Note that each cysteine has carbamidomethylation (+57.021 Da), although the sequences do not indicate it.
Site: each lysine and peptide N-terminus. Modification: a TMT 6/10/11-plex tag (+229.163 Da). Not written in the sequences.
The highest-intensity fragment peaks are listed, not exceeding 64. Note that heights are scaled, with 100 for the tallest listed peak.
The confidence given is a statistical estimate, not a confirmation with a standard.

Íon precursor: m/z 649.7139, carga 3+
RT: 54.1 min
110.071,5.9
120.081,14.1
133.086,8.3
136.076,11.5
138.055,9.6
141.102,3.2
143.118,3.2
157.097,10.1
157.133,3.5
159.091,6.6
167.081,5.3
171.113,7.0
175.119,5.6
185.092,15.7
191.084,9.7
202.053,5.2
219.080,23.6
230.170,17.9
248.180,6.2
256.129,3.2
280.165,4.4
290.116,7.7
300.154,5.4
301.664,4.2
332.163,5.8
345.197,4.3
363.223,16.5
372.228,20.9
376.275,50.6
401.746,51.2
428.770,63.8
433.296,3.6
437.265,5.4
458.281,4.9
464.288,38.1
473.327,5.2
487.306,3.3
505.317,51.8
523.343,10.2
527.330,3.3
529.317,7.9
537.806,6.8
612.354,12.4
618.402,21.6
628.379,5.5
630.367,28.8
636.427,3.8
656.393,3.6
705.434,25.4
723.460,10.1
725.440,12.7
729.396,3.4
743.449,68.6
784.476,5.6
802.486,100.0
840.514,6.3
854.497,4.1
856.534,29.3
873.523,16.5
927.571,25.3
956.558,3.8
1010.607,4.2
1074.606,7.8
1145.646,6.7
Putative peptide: DLATILAM[+15.9949]APSIEK
Match probability: 99%
Could also be: none
Elemental formula: C81[13C]8H153N17[15N]2O26S | Monoisotopic mass: 1946.1164 Da | Mass error: +1.8 ppm | Precursor neutral mass: 1946.120 Da | Order not fixed by the main ion series: none
Assignments: 376.275 is y1, 505.317 is y2, 618.402 is y3, 705.434 is y4, 802.486 is y5, 401.746 is y5^2, 873.523 is y6, 437.265 is y6^2, 345.197 is b1, 458.281 is b2, 529.317 is b3, 630.367 is b4, 743.449 is b5, 856.534 is b6, 927.571 is b7, 1074.606 is b8, 1145.646 is b9, 487.306 is y2-H2O, 784.476 is y5-H2O, 956.558 is y7-CH4SO, 612.354 is b4-H2O, 725.440 is b5-H2O, 1010.607 is b8-CH4SO, 628.379 is parent-CH4SO^3, 157.097 is int. PS-CO, 167.081 is int. PS-H2O, 185.092 is int. PS, 191.084 is int. AM[+15.9949]-CO, 219.080 is int. AM[+15.9949], 256.129 is int. APS, 290.116 is int. AM[+15.9949]A, 332.163 is int. LAM[+15.9949], 230.170 is intact tag

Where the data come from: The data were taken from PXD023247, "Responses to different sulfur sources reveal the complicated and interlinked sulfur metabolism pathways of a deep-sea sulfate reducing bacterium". Material from Oceanidesulfovibrio marinus was analysed. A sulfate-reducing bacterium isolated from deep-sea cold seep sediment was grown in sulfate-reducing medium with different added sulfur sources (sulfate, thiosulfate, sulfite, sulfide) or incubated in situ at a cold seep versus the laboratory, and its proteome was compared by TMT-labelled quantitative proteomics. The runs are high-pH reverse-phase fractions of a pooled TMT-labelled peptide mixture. Sample details: run type: fraction series; strain: CS1; material: cells. Digestion enzyme: trypsin. How were the spectra acquired? On Q Exactive Plus, using HCD.